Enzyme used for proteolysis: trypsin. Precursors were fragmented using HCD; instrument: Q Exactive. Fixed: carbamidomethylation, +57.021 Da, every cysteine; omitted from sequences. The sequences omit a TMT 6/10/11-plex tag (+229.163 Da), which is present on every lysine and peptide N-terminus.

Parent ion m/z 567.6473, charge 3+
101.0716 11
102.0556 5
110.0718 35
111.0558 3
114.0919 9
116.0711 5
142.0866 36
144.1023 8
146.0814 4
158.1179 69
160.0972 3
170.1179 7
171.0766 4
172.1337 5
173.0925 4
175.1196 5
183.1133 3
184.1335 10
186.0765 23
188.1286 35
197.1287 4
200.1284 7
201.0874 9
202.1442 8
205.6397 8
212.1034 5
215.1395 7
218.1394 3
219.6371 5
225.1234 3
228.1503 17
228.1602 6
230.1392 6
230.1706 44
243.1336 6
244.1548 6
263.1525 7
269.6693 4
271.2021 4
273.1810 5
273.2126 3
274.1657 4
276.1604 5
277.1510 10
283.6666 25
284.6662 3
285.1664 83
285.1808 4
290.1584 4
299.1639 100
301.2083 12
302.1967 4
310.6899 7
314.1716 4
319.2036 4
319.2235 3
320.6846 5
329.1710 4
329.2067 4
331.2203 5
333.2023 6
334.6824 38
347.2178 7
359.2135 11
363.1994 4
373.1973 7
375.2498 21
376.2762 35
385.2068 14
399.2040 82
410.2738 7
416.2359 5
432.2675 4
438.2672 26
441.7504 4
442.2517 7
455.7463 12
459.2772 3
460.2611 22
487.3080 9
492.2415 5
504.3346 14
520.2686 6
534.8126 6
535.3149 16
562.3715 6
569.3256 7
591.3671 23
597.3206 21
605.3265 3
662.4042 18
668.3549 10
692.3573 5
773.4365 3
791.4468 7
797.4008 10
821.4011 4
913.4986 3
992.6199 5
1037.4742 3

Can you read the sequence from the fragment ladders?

The precursor has m/z 567.6473 and charge 3+, which gives a neutral mass of 1699.920 Da.

y series, C-terminal residue first, counted from water plus a proton (19.018):
y1 376.2762: +357.2584 = K(+229.16)
y2 504.3346: +128.0584 = Q
y3 591.3671: +87.0325 = S
y4 662.4042: +71.0371 = A
y5 791.4468: +129.0426 = E
Last y ion to whole peptide (MH+): 909.48 = an unresolved gap

Stepping through the b ions from the N-terminus, beginning from a proton (1.007):
b1 359.2135: +358.2062 = E with the terminal +229.16
b2 460.2611: +101.0476 = T
b3 597.3206: +137.0595 = H
b4 668.3549: +71.0343 = A
b5 797.4008: +129.0459 = E

Joining the ladders at b 797.4008 and y 791.4468: 113.09 = L/I

The match is the peptide ETHAELEASQK. Its calculated mass is 1699.915 Da. Note that the steps do not separate L from I.

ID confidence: 0.99
Marked peaks: 101.07: Imm-Q, 102.06: Imm-E, 110.07: Imm-H, 230.17: cleaved tag, 244.15: y2-NH3^2+, 290.16: b3-H2O^2+, 299.16: b3^2+, 314.17: internal AEL, 331.22: a1, 334.68: b4^2+, 359.21: b1, 376.28: y1, 399.20: b5^2+, 432.27: a2, 442.25: b2-H2O, 455.75: b6^2+, 460.26: b2, 487.31: y2-NH3, 504.33: y2, 520.27: b7^2+, 569.33: a3, 591.37: y3, 597.32: b3, 662.40: y4, 668.35: b4, 773.44: y5-H2O, 791.45: y5, 797.40: b5